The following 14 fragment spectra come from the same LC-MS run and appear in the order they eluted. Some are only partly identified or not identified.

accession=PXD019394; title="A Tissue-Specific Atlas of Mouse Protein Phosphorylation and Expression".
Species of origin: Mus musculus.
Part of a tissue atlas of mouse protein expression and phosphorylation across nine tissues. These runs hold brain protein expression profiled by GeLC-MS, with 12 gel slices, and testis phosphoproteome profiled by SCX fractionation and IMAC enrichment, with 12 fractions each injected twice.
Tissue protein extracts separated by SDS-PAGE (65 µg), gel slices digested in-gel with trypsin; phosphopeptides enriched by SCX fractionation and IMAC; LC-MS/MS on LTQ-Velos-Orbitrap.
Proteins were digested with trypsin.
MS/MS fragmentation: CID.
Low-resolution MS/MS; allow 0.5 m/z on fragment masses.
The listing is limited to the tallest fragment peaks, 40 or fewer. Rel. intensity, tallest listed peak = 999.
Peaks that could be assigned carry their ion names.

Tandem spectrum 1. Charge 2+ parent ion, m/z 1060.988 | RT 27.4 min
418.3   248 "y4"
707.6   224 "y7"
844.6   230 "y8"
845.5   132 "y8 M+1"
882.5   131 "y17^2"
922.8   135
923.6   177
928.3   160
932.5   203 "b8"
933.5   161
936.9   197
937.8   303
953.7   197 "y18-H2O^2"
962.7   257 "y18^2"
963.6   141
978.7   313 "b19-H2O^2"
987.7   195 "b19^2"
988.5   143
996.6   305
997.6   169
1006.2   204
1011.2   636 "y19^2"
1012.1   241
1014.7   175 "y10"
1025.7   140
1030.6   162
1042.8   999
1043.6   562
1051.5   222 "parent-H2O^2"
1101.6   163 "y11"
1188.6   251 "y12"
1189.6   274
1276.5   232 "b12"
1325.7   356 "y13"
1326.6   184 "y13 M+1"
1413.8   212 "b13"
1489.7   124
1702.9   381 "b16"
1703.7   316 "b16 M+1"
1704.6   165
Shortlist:
#1 VPC(cam)STSYHSSGLHSSDGITK picked at isotope +1 | almost certain
Calculated mass: 2118.9640 Da; Share of listed intensity explained: 52%; Species: Mus musculus; Measured neutral mass: 2119.961 Da (M+1 peak)

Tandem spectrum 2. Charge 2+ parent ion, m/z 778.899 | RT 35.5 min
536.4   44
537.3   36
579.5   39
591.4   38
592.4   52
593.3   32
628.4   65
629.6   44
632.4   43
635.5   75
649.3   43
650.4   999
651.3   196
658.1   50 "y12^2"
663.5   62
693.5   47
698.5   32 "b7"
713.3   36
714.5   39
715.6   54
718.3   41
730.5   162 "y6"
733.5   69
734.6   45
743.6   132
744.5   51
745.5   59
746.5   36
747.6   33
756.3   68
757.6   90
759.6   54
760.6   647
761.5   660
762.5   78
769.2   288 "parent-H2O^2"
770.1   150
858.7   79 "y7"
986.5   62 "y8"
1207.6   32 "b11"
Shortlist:
#1 LQGSALQQPFHSSR picked at isotope +1 | about even
Measured neutral mass: 1555.783 Da (M+1 peak)

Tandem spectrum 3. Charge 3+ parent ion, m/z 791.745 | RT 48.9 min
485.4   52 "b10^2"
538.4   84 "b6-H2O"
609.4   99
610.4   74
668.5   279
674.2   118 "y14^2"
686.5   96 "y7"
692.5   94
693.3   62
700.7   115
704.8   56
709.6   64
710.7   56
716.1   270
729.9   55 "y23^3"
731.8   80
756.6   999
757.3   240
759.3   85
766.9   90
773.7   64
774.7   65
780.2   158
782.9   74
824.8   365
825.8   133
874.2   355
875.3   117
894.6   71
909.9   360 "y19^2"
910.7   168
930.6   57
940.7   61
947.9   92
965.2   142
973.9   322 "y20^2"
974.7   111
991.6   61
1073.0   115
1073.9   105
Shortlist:
#1 EGPSGKQGN(deam)IGPQGKPGPKGEAGPK | less likely
#2 EGPSGKQ(deam)GNIGPQGKPGPKGEAGPK | less likely
#3 EGPSGKQGNIGPQGKPGPKGEAGPK picked at isotope +1 | less likely
Measured neutral mass: 2372.213 Da

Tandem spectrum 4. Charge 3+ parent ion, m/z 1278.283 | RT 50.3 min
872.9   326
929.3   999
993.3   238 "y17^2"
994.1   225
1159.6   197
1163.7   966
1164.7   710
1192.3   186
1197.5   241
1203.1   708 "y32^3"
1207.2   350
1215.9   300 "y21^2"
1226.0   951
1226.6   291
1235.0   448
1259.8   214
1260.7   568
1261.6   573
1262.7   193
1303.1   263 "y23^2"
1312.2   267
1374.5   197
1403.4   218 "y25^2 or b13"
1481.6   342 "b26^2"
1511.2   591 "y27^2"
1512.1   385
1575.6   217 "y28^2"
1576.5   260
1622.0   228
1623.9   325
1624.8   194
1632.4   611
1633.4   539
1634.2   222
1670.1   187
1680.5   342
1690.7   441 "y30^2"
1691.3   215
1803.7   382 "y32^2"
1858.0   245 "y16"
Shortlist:
#1 IINLDNESQTTSSSNNEKPEQ(deam)EKEEDIAVLAEEK | less likely
#2 IINLDNESQTTSSSNN(deam)EKPEQEKEEDIAVLAEEK | less likely
#3 IINLDNESQTTSSSN(deam)NEKPEQEKEEDIAVLAEEK | less likely
The peaks do not settle the modification site.
Measured neutral mass: 3831.827 Da

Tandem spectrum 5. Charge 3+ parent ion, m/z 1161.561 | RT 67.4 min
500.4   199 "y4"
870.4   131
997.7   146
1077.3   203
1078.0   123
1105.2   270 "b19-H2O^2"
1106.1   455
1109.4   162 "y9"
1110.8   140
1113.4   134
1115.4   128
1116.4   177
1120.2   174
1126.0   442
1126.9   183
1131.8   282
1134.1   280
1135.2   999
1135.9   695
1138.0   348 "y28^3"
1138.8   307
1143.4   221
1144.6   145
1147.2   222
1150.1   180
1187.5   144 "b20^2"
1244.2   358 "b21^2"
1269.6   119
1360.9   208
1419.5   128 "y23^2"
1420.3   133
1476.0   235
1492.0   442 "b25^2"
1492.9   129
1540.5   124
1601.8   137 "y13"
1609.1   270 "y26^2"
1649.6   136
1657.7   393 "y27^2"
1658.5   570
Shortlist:
#1 APPHELTEEEKQ(deam)QILHSEEFLSFFDHSTR | less likely
#2 APPHELTEEEKQQ(deam)ILHSEEFLSFFDHSTR | less likely
The peaks do not settle the modification site.
Measured neutral mass: 3481.661 Da

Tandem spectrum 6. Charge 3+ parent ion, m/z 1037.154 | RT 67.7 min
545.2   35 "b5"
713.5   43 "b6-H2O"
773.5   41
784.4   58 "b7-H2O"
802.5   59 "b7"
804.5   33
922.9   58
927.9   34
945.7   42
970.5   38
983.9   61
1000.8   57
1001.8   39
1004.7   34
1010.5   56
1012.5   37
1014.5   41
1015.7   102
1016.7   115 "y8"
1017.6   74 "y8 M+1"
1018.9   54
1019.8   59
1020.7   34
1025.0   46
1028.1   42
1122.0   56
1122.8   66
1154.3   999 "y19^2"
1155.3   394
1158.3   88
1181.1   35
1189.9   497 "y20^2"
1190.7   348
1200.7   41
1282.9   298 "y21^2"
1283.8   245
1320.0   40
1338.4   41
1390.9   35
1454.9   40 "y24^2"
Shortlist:
#1 VTESQWAPTC(cam)ADVHFSYLPLAHM(ox)FER picked at isotope +1 | about even
Measured neutral mass: 3108.440 Da (M+1 peak)

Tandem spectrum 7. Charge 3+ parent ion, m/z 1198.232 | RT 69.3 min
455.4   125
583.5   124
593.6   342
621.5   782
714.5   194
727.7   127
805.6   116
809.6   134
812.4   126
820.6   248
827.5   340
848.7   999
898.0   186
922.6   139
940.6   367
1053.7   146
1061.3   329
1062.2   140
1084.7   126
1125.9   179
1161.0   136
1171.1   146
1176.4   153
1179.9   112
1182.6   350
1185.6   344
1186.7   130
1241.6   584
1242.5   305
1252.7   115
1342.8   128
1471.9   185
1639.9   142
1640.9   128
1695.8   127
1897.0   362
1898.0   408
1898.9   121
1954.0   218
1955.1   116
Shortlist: unidentified
Measured neutral mass: 3591.674 Da

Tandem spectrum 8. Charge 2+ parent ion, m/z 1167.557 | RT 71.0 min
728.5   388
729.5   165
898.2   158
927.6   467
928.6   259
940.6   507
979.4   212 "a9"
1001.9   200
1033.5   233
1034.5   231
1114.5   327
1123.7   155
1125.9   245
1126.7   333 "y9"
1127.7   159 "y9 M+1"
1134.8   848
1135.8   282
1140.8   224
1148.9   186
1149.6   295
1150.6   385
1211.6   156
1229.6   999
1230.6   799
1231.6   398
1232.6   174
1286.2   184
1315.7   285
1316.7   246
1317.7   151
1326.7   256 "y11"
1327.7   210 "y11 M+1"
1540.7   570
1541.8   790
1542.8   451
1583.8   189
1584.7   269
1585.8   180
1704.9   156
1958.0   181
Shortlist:
#1 TEDLSSNFLSLQEIQSAYC(cam)K picked at isotope +1 | about even
#2 ASLNGADIYSGC(cam)C(cam)TLKIEYAK | less likely
The evidence is split between these peptides.
Measured neutral mass: 2333.099 Da (M+1 peak)

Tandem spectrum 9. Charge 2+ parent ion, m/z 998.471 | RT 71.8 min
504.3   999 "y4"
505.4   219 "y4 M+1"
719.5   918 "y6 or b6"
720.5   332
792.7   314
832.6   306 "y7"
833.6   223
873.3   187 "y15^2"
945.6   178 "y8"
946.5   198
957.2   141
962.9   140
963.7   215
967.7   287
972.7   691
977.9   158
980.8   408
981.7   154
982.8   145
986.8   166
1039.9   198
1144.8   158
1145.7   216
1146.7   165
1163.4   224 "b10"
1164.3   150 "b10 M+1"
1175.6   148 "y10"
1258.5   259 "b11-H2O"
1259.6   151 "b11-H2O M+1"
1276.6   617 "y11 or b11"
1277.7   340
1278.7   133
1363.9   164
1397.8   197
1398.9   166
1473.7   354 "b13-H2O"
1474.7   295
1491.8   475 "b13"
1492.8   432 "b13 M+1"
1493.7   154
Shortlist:
#1 SYFSSFTDDIISQPM(ox)LK picked at isotope +1 | more likely than not
Measured neutral mass: 1994.927 Da (M+1 peak)

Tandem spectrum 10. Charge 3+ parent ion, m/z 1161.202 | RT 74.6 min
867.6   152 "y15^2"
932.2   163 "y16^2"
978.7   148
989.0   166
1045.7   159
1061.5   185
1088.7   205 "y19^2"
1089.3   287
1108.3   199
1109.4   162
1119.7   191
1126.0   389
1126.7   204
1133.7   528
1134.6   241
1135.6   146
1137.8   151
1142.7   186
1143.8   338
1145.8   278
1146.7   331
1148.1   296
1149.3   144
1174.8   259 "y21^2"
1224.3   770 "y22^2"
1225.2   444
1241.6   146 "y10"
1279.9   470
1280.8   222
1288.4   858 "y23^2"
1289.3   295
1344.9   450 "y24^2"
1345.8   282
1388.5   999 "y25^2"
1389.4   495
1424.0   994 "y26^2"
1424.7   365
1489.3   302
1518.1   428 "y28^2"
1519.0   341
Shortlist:
#1 IADFGMASLQ(deam)VGDSLLETSC(cam)GSPHYAC(cam)PEVIR | less likely
Measured neutral mass: 3480.584 Da

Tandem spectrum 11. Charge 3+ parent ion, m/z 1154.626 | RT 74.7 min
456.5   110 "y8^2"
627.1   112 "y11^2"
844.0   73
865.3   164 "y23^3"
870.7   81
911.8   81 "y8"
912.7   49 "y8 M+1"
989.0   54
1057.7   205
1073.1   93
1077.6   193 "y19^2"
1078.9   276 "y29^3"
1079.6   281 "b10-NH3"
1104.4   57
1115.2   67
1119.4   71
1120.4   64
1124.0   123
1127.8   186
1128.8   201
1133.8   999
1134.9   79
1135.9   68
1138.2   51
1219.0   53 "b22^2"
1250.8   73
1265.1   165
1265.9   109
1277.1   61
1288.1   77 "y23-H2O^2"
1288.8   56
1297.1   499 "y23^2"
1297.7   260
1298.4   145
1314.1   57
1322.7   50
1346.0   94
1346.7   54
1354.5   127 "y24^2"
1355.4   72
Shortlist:
#1 IDGVEQLNNILVIGM(ox)TN(deam)RPDLIDEALLRPGR | less likely
#2 IDGVEQLNNILVIGM(ox)TNRPDLIDEALLRPGR picked at isotope +1 | less likely
A deamidated peptide is hard to tell from a heavier isotope of the unmodified one.
Measured neutral mass: 3460.856 Da

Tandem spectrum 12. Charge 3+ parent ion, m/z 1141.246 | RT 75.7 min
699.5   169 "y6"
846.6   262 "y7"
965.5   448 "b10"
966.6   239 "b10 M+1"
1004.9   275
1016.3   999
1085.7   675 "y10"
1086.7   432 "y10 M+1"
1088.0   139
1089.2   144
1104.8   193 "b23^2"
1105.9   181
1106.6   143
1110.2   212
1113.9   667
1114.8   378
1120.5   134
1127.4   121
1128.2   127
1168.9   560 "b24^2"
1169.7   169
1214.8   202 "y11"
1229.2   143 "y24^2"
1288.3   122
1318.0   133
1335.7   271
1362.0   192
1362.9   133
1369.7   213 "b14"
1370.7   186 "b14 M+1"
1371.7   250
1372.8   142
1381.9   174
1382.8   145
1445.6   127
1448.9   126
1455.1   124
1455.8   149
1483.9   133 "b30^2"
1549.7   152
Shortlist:
#1 LPGC(cam)VPAAAQPGSYPALSAQ(deam)AAQEPAAFWGPLAR | less likely
#2 LPGC(cam)VPAAAQPGSYPALSAQAAQEPAAFWGPLAR picked at isotope +1 | less likely
#3 LPGC(cam)VPAAAQPGSYPALSAQAAQ(deam)EPAAFWGPLAR | less likely
Measured neutral mass: 3420.716 Da

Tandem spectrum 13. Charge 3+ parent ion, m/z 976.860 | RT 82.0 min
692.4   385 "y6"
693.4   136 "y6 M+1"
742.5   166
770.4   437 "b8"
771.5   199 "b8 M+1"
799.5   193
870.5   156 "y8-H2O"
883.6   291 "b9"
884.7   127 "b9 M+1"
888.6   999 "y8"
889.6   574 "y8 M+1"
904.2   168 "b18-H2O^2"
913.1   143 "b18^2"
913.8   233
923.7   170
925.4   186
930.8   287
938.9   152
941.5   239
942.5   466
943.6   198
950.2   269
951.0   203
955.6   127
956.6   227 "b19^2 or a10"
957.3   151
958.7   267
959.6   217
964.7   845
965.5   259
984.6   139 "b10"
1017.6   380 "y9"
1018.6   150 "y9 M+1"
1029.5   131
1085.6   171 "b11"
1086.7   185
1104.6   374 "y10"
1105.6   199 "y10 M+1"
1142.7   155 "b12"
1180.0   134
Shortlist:
#1 PVTSNTAVLTTGLDLLDLSEPVSQTQTK | highly likely
Calculated mass: 2927.5339 Da; Share of listed intensity explained: 52%; Species: Mus musculus; Measured neutral mass: 2927.558 Da

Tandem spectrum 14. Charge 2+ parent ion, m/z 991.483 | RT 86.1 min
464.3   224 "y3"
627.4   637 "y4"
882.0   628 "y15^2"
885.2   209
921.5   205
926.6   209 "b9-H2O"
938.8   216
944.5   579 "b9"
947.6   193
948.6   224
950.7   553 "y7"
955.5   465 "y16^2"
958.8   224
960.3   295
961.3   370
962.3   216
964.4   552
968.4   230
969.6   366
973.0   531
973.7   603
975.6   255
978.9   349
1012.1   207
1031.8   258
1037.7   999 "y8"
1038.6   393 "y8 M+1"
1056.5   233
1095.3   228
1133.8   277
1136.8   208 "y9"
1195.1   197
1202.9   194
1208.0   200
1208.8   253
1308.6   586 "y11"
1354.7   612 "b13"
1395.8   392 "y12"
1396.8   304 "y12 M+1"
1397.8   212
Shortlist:
#1 AFFGYSGDVSPLIYWMK picked at isotope +1 | almost certain
Calculated mass: 1979.9492 Da; Share of listed intensity explained: 48%; Species: Mus musculus; Measured neutral mass: 1980.951 Da (M+1 peak)